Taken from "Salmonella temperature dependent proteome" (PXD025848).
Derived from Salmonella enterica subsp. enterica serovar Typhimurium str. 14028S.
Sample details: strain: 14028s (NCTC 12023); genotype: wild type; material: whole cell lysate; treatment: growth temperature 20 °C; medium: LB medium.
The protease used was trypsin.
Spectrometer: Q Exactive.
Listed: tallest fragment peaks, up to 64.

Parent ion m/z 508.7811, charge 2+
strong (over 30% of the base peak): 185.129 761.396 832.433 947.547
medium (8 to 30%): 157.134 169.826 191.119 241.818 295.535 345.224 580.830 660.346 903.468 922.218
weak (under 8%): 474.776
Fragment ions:
345.224  y3
660.346  y5
761.396  y6
832.433  y7
903.468  y8
185.129  b2
157.134  a2
Peptide candidates:
  LAATWEGIR (prob. 0.99)
Mods: none
Monoisotopic mass: 1015.5451 Da
Error: +2.5 ppm
Bond coverage: 5 of 8
Order not shown by the fragments: W5-E6, G7-R9